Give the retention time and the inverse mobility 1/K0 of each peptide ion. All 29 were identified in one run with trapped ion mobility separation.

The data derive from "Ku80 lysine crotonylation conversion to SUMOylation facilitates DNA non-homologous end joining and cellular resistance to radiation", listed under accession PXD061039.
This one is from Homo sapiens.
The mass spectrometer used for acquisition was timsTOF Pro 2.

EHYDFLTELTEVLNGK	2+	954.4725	83.0	1.160
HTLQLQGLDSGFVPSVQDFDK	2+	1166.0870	64.1	1.280
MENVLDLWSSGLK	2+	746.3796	75.4	1.016
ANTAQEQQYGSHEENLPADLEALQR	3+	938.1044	40.8	1.015
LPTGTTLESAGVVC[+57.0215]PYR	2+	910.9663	42.5	1.114
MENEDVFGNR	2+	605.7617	16.9	0.910
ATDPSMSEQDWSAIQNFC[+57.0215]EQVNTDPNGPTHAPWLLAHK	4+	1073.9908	72.5	1.120
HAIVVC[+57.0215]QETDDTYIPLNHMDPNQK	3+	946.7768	39.0	1.034
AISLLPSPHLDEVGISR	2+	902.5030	56.3	1.131
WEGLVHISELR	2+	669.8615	42.4	1.011
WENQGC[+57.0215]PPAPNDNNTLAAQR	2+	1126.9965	21.7	1.207
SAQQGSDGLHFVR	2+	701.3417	12.7	1.043
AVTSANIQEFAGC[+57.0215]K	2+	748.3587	28.1	1.028
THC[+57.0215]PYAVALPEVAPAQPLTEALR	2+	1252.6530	63.7	1.351
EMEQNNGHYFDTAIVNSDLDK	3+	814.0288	46.8	0.941
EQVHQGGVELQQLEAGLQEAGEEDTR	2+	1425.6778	53.9	1.336
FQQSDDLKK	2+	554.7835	1.5	0.876
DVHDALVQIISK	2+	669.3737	50.1	0.973
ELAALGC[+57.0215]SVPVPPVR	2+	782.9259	53.0	1.042
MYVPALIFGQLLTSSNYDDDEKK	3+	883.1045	82.6	1.047
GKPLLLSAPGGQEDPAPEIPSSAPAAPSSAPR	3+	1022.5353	47.0	1.045
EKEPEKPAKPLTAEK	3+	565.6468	2.3	0.885
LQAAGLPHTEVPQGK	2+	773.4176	18.0	1.050
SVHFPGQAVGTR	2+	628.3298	12.8	0.948
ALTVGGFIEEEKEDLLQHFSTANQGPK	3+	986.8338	76.9	1.159
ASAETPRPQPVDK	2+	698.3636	5.8	0.997
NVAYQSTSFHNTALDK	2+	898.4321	17.6	1.128
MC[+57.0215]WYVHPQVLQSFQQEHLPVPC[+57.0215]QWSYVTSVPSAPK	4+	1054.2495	76.6	0.978
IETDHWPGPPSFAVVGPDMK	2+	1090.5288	58.7	1.239